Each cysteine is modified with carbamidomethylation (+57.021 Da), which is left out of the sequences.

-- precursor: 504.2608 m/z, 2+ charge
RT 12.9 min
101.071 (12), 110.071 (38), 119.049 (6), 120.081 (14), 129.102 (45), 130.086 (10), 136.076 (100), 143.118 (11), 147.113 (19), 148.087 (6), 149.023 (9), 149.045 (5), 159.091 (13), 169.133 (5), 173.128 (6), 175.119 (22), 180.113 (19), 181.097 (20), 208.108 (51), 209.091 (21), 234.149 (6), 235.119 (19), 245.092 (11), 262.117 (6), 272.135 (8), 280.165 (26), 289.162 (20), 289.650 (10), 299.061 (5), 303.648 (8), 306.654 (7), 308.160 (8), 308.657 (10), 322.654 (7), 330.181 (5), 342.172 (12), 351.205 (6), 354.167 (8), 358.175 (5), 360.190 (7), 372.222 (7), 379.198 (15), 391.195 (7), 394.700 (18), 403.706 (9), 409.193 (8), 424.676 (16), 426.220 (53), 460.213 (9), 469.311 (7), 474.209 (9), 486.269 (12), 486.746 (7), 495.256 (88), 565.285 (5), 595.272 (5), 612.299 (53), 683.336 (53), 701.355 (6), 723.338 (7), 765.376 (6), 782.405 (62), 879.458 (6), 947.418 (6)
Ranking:
- QPVAWHNR [almost certain]
Molecular formula: C45H66N16O11
Error: -2.6 ppm
Matched intensity: 52%
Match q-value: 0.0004
Residues the ladder does not order: none
Labelled peaks:
- 101.071: a1
- 110.071: immonium H
- 159.091: immonium W
- 175.119: y1
- 208.108: b2-H2O
- 209.091: b2-NH3
- 272.135: y2-NH3
- 289.162: y2
- 306.654: y4++
- 308.160: b3-NH3
- 342.172: y5++
- 379.198: b4-NH3
- 409.193: y3-NH3
- 426.220: y3
- 495.256: precursor-H2O++
- 595.272: y4-NH3
- 612.299: y4
- 683.336: y5
- 701.355: b6-H2O
- 765.376: y6-NH3
- 782.405: y6
- 879.458: y7

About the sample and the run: Enzymatic digestion was performed using trypsin. Spectra from Orbitrap Exploris 480.